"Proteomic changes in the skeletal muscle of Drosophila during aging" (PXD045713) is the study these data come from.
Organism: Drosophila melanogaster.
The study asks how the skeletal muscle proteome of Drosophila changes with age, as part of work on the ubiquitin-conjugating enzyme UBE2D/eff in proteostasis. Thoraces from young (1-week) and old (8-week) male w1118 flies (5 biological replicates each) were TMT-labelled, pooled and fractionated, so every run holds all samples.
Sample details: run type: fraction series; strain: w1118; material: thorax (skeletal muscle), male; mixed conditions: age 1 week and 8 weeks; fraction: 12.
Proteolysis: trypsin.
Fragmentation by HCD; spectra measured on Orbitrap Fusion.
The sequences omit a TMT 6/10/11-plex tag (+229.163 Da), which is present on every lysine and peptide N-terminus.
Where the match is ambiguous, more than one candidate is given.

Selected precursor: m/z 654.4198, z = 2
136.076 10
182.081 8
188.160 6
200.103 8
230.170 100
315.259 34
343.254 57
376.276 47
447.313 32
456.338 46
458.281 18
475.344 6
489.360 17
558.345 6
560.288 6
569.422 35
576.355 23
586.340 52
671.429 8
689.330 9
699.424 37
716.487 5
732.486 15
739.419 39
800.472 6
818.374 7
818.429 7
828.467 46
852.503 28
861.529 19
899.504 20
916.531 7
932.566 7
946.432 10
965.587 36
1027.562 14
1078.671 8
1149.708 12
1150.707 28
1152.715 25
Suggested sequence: ILLYEAK [near certain]
PTMs: only the fixed ones
Calculated mass: 1306.8266 Da
Error: -1.2 ppm
Matched intensity: 59%
Cleavages seen: 6 of 6
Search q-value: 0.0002
Source protein: Rho GTPase activating protein at 1A, isoform E (RhoGAP1A, X2JC00)
Species: Drosophila melanogaster
Measured neutral mass: 1306.825 Da
Residues the ladder does not order: none
Marked peaks:
376.276 y1
447.313 y2
576.355 y3
739.419 y4
852.503 y5
965.587 y6
343.254 b1
456.338 b2
569.422 b3
732.486 b4
861.529 b5
932.566 b6
558.345 y3-H2O
315.259 a1
136.076 Imm-Y
230.170 whole tag